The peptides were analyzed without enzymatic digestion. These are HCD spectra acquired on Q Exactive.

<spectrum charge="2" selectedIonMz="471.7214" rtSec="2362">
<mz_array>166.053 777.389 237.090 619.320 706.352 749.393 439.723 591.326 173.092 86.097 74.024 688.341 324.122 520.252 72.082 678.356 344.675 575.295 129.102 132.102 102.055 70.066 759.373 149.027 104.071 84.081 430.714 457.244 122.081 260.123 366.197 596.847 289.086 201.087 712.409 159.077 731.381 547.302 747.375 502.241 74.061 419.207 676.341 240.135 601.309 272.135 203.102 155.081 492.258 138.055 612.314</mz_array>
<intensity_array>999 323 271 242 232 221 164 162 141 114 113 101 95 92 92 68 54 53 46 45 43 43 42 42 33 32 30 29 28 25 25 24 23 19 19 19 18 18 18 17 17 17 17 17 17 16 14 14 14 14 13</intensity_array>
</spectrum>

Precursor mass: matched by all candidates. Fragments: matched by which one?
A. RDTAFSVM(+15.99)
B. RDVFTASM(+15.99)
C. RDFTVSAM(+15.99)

C; RDFTVSAM(+15.99). b and y ion matches: 3 for A, 5 for B and 9 for C.

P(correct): 0.99
Ions assigned: {"166.053": "y1", "237.090": "y2", "324.122": "y3", "272.135": "b2", "419.207": "b3", "520.252": "b4", "619.320": "b5", "706.352": "b6", "777.389": "b7", "102.055": "y1-CH4SO", "173.092": "y2-CH4SO", "260.123": "y3-CH4SO", "502.241": "b4-H2O", "601.309": "b5-H2O", "688.341": "b6-H2O", "344.675": "b6-H2O++", "759.373": "b7-H2O", "492.258": "a4", "591.326": "a5", "678.356": "a6", "749.393": "a7", "439.723": "p-CH4SO++", "159.077": "int SA", "72.082": "imm(V)", "74.061": "imm(T)"}